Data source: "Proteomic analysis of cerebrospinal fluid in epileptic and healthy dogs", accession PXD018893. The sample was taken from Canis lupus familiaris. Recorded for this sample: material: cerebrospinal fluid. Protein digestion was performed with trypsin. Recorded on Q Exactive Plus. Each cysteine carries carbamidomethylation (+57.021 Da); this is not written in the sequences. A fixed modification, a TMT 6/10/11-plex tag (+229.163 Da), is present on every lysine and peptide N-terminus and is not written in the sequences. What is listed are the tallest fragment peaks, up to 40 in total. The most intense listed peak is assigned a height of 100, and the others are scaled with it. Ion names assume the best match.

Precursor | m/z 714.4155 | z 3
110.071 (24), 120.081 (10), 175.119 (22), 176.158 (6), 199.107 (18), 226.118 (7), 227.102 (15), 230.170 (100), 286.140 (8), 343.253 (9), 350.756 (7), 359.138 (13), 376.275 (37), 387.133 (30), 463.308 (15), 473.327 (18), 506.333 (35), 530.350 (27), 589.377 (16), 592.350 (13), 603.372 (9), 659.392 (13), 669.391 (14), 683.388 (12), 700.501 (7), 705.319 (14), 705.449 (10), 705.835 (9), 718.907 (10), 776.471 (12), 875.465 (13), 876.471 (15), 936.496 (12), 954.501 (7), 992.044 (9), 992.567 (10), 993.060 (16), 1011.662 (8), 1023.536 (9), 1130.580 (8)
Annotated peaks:
ion	m/z
y1	376.28
y2	463.31
y3	592.35
y5	776.47
y6	936.50
y8	1130.58
b1	343.25
b2^2+	350.76
b5	1011.66
b5^2+	506.33
b7^2+	603.37
b8^2+	683.39
b9^2+	718.91
imm(H)	110.07
tag ion	230.17
Best match: LKPVDGHCALESK
Confidence: very high
Modified residues: only the fixed ones | Chemical formula: C86[13C]12H164N21[15N]3O26S | Calculated mass: 2140.2283 Da | Precursor mass error: -1.7 ppm | Cleavages seen: 9 of 12 | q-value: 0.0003 | Neutral mass: 2140.225 Da | Order not fixed by the main ion series: P3-D5, G6-H7